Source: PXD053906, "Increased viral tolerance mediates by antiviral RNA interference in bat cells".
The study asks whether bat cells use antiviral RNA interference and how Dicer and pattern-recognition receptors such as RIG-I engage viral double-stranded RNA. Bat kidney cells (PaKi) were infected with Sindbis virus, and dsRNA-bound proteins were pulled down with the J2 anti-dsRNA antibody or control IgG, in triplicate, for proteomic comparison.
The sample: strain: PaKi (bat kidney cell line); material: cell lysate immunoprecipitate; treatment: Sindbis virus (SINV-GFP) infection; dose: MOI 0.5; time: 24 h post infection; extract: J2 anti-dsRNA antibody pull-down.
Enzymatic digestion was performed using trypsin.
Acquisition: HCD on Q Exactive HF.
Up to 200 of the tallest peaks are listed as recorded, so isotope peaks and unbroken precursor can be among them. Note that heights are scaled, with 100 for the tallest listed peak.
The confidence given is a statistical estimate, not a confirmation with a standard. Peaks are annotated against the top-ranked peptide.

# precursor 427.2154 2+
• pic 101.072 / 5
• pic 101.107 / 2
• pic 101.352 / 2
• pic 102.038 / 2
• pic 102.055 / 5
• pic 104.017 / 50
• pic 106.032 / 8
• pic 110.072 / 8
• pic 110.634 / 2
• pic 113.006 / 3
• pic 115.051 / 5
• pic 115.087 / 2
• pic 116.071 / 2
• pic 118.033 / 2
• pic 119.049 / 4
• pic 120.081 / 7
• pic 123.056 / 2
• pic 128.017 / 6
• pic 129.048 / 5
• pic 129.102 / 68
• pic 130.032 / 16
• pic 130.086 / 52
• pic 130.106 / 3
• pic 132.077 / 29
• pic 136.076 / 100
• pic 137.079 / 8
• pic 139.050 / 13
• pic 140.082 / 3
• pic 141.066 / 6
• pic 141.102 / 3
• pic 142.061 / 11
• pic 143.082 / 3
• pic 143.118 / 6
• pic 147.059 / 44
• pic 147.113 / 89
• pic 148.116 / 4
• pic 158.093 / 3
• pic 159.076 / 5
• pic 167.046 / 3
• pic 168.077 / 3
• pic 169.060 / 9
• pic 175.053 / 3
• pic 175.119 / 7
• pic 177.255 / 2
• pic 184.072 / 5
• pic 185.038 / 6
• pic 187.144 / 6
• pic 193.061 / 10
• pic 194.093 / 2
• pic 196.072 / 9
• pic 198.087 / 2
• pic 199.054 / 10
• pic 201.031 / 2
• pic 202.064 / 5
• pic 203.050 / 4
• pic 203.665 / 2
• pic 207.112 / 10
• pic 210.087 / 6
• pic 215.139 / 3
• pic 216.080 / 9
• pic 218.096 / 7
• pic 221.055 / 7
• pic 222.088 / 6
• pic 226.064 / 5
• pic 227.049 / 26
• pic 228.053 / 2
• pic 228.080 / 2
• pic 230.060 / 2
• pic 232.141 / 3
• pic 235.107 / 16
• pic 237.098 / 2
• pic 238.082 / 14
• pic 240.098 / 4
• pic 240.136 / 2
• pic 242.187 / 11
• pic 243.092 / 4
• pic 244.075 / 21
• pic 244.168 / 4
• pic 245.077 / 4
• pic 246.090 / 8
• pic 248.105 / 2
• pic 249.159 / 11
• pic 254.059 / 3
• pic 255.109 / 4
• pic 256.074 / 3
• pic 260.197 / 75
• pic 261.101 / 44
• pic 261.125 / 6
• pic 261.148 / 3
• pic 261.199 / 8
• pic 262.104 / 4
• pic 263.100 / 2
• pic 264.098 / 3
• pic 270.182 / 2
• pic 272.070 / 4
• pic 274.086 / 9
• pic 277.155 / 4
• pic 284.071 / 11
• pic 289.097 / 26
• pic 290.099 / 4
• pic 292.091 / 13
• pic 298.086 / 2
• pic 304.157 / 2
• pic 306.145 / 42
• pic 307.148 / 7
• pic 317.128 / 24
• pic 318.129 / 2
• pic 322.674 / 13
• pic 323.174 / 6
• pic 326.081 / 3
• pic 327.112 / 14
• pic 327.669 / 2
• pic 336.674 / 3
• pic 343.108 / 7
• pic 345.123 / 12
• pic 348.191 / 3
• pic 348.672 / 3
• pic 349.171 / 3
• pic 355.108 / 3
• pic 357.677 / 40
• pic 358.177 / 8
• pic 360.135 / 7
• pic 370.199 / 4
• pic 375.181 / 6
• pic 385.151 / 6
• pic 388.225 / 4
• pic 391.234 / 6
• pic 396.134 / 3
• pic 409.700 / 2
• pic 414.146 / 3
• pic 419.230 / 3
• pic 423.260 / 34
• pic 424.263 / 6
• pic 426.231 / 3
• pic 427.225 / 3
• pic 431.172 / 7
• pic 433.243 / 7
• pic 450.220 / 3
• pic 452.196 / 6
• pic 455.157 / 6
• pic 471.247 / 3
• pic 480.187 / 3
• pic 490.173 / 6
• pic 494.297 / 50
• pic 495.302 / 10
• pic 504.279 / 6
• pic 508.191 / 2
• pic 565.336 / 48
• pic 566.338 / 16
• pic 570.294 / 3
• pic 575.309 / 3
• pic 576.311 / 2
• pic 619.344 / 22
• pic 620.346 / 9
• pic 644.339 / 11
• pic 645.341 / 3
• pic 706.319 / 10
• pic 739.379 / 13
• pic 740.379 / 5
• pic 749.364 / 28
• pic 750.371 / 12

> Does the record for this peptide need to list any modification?
Yes, the peptide bears propionamide on C2.

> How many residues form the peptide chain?
The peptide is 7 residues long.

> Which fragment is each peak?
147.113 y1, 260.197 y2, 423.260 y3, 494.297 y4, 565.336 y5, 739.379 y6, 370.199 y6(2+), 289.097 b2, 360.135 b3, 431.172 b4, 129.102 y1-18, 130.086 y1-17, 242.187 y2-18, 272.070 b2-17, 343.108 b3-17, 414.146 b4-17, 261.101 a2, 306.145 int. AAY, 317.128 int. C[+71.0371]AA, 348.191 int. AYL, 419.230 int. AAYL, 101.107 immonium K, 136.076 immonium Y, 130.106 y1-18 M+1, 137.079 immonium Y M+1, 148.116 y1 M+1, 290.099 b2 M+1, 307.148 int. AAY M+1, 318.129 int. C[+71.0371]AA M+1, 424.263 y3 M+1, 495.302 y4 M+1, 566.338 y5 M+1, 740.379 y6 M+1

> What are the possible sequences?
NC[+71.0371]AAYLK (90%)

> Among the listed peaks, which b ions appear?
b2, b3 and b4.